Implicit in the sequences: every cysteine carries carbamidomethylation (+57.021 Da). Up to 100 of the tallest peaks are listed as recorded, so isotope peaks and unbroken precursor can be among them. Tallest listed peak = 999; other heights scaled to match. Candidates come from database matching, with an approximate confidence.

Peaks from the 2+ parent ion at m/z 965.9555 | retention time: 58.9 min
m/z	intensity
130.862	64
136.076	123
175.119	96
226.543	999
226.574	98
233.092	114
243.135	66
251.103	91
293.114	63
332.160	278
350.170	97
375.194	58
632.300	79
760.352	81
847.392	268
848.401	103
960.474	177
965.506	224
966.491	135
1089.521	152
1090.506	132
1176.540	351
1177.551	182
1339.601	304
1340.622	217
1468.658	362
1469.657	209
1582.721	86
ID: YSVIEYSEISQEQAER (99%)
Modified residues: none | Calculated monoisotopic mass: 1929.8956 Da | Precursor error: +0.4 ppm | Protein: UDP-N-acetylglucosamine diphosphorylase (FOMPIDRAFT_1150677, S8DVN1) | Protein positions: 308-323 | Observed mass: 1929.896 Da
Assigned peaks: 1468.66: y12, 1176.54: y10, 1339.60: y11, 332.16: b3-H2O, 847.39: y7, 1469.66: y12 isotope, 1177.55: y10 isotope, 960.47: y8, 1089.52: y9, 136.08: imm(Y), 233.09: b2-H2O, 848.40: y7 isotope, 350.17: b3, 175.12: y1, 251.10: b2, 760.35: y6, 632.30: y5, 243.14: IE internal, 293.11: EY internal, 375.19: y3

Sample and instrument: Biological source: Fomitopsis pinicola. Peptides were produced with trypsin as the protease. Data were collected on Orbitrap Exploris 480.